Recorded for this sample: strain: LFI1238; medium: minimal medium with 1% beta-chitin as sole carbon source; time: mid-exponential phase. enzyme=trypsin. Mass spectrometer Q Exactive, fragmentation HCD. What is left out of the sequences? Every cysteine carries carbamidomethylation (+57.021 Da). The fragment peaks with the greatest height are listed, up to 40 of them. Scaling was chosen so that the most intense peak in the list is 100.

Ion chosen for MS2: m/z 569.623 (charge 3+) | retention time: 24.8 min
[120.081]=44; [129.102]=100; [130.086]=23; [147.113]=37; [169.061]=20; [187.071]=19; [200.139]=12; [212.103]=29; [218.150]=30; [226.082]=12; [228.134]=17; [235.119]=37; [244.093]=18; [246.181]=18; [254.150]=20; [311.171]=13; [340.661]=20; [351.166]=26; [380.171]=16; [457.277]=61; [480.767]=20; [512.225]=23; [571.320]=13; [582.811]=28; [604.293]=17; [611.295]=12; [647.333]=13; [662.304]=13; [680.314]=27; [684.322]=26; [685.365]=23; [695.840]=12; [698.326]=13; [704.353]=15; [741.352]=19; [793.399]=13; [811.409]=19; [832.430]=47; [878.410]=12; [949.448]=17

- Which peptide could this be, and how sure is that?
  1) EGLNEGFKFNNPNVK, confident, 99%

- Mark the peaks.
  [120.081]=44 imm(F); [129.102]=100 y1-H2O+; [130.086]=23 y1-NH3+; [147.113]=37 y1+; [169.061]=20 b2-H2O+; [187.071]=19 b2+; [200.139]=12 internal LN-CO; [212.103]=29 internal NP; [218.150]=30 ?; [226.082]=12 internal NE-H2O; [228.134]=17 internal LN; [235.119]=37 ?; [244.093]=18 internal NE; [246.181]=18 y2+; [254.150]=20 ?; [311.171]=13 internal PNV; [340.661]=20 ?; [351.166]=26 ?; [380.171]=16 ?; [457.277]=61 y4+; [480.767]=20 y8++; [512.225]=23 ?; [571.320]=13 y5+; [582.811]=28 y10++; [604.293]=17 ?; [611.295]=12 ?; [647.333]=13 y11++; [662.304]=13 ?; [680.314]=27 ?; [684.322]=26 ?; [685.365]=23 y6+; [695.840]=12 y12-NH3++; [698.326]=13 ?; [704.353]=15 y12++; [741.352]=19 ?; [793.399]=13 ?; [811.409]=19 ?; [832.430]=47 y7+; [878.410]=12 ?; [949.448]=17 ?
Probably co-isolated: HPYNVSLVSSMIAHHGEAEAK, charge 4, m/z 570.03; its peaks: y2+ 218.150, b2+ 235.119, b4+ 512.225, y6+ 604.293, b5+ 611.295, b6+ 698.326, y7+ 741.352, b7+ 811.409, y8+ 878.410, y9+ 949.448